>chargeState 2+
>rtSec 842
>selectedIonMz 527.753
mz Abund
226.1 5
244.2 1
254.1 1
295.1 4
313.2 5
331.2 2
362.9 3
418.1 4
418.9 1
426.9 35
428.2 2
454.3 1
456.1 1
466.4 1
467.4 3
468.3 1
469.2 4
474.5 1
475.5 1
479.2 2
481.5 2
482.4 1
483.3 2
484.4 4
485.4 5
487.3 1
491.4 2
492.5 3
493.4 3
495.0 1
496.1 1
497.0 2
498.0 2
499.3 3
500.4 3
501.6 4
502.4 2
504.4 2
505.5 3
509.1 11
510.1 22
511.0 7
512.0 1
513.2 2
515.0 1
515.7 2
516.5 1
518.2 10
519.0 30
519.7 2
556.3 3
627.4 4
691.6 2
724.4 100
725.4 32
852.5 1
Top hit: SDKPASMYR (0.99)
Calculated monoisotopic mass: 1053.4913 Da
Intensity explained: 62%
Taxon: Haloferax volcanii
Observed mass: 1053.491 Da
Order not shown by the fragments: M7-R9
Peak annotations: 469.2 is y3 | 556.3 is y4 | 627.4 is y5 | 724.4 is y6 | 426.9 is y7 2+ | 484.4 is y8 2+ | 499.3 is b5 | 313.2 is b3-H2O | 519.0 is parent-H2O 2+ | 725.4 is y6 isotope

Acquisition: The specimen is from Haloferax volcanii. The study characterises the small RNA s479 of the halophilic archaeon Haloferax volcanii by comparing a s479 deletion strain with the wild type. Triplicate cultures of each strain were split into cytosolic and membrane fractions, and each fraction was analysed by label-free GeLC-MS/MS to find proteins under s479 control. Recorded for this sample: strain: H66; genotype: wild type; material: cells; extract: cytosolic fraction; medium: Hv-Ca medium with uracil; time: exponential phase (OD650 0.6-0.74). Proteins were cut into peptides with trypsin. Spectra from LTQ Orbitrap Velos, fragmentation method CID. MS2 resolution: low (0.5 m/z tolerance).